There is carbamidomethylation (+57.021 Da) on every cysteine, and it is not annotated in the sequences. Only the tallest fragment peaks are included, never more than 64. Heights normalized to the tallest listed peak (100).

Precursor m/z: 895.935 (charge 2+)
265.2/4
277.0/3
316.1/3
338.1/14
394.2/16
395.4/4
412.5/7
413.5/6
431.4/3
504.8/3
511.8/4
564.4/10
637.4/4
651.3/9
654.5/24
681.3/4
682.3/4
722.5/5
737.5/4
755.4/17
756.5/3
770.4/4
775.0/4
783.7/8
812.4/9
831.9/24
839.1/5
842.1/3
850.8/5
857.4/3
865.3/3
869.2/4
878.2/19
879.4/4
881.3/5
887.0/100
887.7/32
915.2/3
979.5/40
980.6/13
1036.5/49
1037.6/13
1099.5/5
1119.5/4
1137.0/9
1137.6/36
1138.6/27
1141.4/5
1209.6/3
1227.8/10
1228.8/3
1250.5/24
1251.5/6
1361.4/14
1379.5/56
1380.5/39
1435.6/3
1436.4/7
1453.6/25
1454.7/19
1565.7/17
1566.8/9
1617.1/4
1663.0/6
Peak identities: parent-H2O^2 at 887.0; y(12) at 1379.5; y(9) at 1036.5; y(8) at 979.5; y(12) M+1 at 1380.5; y(10) at 1137.6; y(10) M+1 at 1138.6; b(13) at 1453.6; y(14)^2 at 831.9; y(11) at 1250.5; b(5) at 654.5; b(13) M+1 at 1454.7; b(6) at 755.4; y(13) at 1565.7; b(3)-H2O at 394.2; y(2) at 338.1; y(9) M+1 at 1037.6; y(8) M+1 at 980.6; y(4) at 564.4; b(11) at 1227.8; y(13) M+1 at 1566.8; b(7) at 812.4; y(5) at 651.3; y(13)^2 at 783.7; b(3) at 412.5; y(14) at 1663.0; y(11) M+1 at 1251.5; y(6) at 722.5; b(6)-H2O at 737.5; b(5)-NH3 at 637.4; y(10)-H2O at 1119.5; y(7)-NH3 at 865.3; b(11) M+1 at 1228.8; b(11)-H2O at 1209.6; b(6) M+1 at 756.5
Possible peptides: {"KPWEITGPCASPEYR": "99%"}
Mods: only the fixed ones; Calculated mass: 1789.8458 Da; Explained intensity: 79%; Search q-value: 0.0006; From protein: Os01g0763300 protein (Os01g0763300, A0A8J8YCI3); Residues: 26-40; Taxon: Oryza sativa; Observed mass: 1789.855 Da

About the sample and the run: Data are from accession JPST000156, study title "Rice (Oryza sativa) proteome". This sample is of Oryza sativa origin. Sample conditions: material: undifferentiated cultured cells; extract: tryptic digest; fraction: IEF fraction 4. Digest: trypsin. Data acquired on LTQ Orbitrap. The fragment scans are low resolution (about ±0.5 m/z).